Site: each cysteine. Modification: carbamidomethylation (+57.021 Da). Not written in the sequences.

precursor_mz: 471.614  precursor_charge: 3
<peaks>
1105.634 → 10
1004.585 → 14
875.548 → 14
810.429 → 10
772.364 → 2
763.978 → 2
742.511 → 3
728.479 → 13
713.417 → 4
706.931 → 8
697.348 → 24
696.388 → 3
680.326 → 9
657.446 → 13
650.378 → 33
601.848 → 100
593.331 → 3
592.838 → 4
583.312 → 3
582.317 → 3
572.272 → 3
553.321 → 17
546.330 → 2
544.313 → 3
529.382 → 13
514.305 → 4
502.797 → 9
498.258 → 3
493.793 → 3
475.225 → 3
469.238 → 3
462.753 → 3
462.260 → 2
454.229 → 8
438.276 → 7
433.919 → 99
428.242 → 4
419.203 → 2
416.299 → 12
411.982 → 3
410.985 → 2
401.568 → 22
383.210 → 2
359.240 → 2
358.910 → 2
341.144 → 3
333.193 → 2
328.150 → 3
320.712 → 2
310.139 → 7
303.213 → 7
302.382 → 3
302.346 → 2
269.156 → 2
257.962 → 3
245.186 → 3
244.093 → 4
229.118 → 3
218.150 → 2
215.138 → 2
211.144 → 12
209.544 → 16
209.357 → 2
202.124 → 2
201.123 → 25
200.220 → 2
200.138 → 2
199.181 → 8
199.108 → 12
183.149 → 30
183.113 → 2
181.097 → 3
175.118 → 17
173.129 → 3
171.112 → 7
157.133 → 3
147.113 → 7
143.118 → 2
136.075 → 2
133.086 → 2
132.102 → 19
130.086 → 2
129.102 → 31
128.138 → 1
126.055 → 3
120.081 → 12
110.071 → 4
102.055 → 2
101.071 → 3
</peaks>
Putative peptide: LPPTEFAQLIKR
Chance of being right: 99%
Modifications: none
Calculated monoisotopic mass: 1411.8187 Da
Species: Homo sapiens
Measured neutral mass: 1411.820 Da
Order taken from the database: none
Assigned peaks:
101.071: imm(Q)
102.055: imm(E)
120.081: imm(F)
171.112: int. PT-CO
175.118: y1
181.097: int. PT-H2O
183.149: a2
199.108: int. PT
200.138: y3-NH3²⁺
211.144: b2
303.213: y2
310.139: int. PTE-H2O
320.712: y5-NH3²⁺
328.150: int. PTE
401.568: y10³⁺
416.299: y3
433.919: y11³⁺
438.276: y7²⁺
493.793: y8-H2O²⁺
502.797: y8²⁺
529.382: y4
544.313: y9-H2O²⁺
553.321: y9²⁺
572.272: int. PPTEF
592.838: y10-H2O²⁺
593.331: y10-NH3²⁺
601.848: y10²⁺
650.378: y11²⁺
657.446: y5
728.479: y6
875.548: y7
1004.585: y8
1105.634: y9

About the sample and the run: The sample analysed here came from Homo sapiens. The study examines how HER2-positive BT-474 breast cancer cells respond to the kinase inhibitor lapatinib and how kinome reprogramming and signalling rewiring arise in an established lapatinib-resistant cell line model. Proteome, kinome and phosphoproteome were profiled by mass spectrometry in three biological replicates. Sample conditions: material: cultured breast cancer cells. Proteolytic enzyme: trypsin. Method used for fragmentation: HCD.